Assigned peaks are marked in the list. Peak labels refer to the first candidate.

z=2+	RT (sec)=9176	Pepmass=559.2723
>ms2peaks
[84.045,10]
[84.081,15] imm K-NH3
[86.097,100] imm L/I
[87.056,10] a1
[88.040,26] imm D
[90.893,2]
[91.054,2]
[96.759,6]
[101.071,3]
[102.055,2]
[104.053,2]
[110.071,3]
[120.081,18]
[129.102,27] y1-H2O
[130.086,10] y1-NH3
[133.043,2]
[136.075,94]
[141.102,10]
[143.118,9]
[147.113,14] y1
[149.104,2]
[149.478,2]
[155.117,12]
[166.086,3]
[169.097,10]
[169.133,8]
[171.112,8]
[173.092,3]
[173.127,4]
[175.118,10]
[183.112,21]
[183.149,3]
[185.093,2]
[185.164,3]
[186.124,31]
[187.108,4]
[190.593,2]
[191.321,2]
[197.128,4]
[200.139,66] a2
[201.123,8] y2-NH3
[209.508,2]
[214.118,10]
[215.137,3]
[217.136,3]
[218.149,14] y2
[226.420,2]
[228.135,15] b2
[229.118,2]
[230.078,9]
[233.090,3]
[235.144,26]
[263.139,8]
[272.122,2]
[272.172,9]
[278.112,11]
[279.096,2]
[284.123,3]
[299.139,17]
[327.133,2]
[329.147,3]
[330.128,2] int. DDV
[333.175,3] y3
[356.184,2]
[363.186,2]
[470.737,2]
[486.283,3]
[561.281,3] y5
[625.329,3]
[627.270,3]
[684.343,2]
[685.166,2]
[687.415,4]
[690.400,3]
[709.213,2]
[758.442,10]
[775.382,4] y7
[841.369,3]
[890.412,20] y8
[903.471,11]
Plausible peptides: {"NLDDVIDDAK": "very high, 99%"}
PTMs: none; Theoretical neutral mass: 1116.5299 Da; Error: +0.1 ppm; Bonds covered: 6 of 9; From protein: Polyadenylate-binding protein (TRIADDRAFT_27786, B3S125); Stretches of unproven order: N1-L2, D4-V5, I6-D7

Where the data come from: The specimen is from Trichoplax sp. H2. Conditions of this sample: material: whole animals. The digest was prepared with trypsin. These are HCD spectra acquired on Q Exactive.